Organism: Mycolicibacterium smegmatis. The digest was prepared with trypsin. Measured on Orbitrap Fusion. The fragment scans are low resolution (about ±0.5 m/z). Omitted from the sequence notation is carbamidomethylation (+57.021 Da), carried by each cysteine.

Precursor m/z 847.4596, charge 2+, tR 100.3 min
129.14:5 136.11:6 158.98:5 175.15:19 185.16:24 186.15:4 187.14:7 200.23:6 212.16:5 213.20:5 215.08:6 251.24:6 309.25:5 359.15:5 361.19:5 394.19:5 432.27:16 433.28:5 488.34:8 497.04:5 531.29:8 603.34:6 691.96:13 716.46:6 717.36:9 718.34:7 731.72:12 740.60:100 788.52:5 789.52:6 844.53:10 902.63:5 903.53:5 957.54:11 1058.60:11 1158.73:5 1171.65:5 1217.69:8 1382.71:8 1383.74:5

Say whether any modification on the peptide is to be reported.
None to report.

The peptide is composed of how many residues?
Length: 15 residues.

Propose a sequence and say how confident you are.
DVPPNLTLQLDEALR
How sure: firm, 99%

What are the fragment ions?
175.15: y1
187.14: a2
215.08: b2
359.15: y3
488.34: y4
603.34: y5
691.96: y12(2+)
716.46: y6
731.72: y13-H2O(2+)
740.60: y13(2+)
844.53: y7
957.54: y8
1058.60: y9
1171.65: y10
1382.71: y12
1383.74: y12 13C

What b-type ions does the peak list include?
b2.

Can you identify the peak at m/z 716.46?
What appears at m/z 716.46 is y6, namely the last 6 residues (LDEALR), charge 1+.

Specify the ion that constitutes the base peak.
Peak m/z 740.60 -> y13(2+): the last 13 residues (PPNLTLQLDEALR), charge 2+.